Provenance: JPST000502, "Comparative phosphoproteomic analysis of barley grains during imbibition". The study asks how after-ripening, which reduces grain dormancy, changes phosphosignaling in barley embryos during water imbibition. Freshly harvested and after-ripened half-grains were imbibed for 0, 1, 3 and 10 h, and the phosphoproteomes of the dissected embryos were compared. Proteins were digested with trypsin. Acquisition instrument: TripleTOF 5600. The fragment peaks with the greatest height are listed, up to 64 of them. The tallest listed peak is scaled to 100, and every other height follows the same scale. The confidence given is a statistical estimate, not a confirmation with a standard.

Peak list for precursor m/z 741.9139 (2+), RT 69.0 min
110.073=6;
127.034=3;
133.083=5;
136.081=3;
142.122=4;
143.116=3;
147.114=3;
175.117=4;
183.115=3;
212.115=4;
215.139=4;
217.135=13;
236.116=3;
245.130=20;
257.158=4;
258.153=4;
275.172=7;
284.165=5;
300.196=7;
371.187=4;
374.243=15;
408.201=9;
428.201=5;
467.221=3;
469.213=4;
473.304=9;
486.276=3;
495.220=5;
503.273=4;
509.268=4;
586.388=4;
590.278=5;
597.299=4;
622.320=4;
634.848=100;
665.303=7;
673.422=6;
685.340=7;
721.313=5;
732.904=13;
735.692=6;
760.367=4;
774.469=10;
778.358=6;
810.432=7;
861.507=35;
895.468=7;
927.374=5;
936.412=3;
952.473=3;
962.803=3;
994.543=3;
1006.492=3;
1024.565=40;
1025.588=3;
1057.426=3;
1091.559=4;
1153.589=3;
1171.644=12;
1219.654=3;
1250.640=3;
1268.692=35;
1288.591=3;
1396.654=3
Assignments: 147.114 = y1, 275.172 = y2, 374.243 = y3, 473.304 = y4, 586.388 = y5, 673.422 = y6, 774.469 = y7, 861.507 = y8, 1024.565 = y9, 1171.644 = y10, 1268.692 = y11, 634.848 = y11++, 215.139 = b2, 622.320 = b5, 257.158 = y2-H2O, 1091.559 = b10-H2O, 732.904 = parent-H2O++, 217.135 = internal PF-CO, 245.130 = internal PF
Call: LTPFYSTSIVVQK (very high, 99%)
Modifications: none; Precursor error: +0.2 ppm; Explained intensity: 64%; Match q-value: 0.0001; Observed mass: 1481.813 Da; Residues whose order the peaks leave open: L1-T2